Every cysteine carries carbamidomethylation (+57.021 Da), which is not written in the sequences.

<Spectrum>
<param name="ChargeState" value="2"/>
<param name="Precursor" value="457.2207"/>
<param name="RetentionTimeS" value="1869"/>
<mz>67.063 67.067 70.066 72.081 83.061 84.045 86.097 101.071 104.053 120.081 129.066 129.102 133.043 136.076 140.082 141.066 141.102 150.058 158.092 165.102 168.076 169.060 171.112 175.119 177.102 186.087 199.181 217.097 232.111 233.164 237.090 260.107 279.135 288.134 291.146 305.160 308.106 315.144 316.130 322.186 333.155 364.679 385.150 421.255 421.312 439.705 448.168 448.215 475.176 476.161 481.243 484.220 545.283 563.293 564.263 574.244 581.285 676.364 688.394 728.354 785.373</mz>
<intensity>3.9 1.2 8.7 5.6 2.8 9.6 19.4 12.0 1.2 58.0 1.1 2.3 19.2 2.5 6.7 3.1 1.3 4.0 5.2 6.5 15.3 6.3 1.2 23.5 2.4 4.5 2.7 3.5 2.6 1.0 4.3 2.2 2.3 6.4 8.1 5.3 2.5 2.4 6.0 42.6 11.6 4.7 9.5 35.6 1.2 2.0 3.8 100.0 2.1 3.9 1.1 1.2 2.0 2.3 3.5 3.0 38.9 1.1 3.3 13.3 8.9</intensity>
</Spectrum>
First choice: QGFCVFR 99%
Chemical formula: C41H60N12O10S; Precursor error: -0.8 ppm; Cleavages seen: 6 of 6; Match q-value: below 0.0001; Taxon: Nezara viridula; Measured neutral mass: 912.427 Da
Peak labels: p-H2O^2+ 448.215; imm(F) 120.081; y2 322.186; y4 581.285; y3 421.255; y1 175.119; imm(C(cam)) 133.043; b2-H2O 168.076; y5 728.354; a1 101.071; b3 333.155; imm(Q-NH3) 84.045; y6 785.373; y4^2+ 291.146; b2-NH3 169.060; b3-NH3 316.130; imm(V) 72.081; a3 305.160; a2 158.092; y5^2+ 364.679; b2 186.087; b4-NH3 476.161; y4-NH3 564.263; b5-H2O 574.244; int(CV-CO) 232.111; int(FC) 308.106; b3-H2O 315.144; int(CV) 260.107; b4-H2O 475.176

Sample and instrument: Sample from Nezara viridula. Sample details: material: salivary glands; sex and stage: mature female; extract: soluble protein extract, trypsin digest. The proteins had been digested by trypsin. The data come from Q Exactive Plus.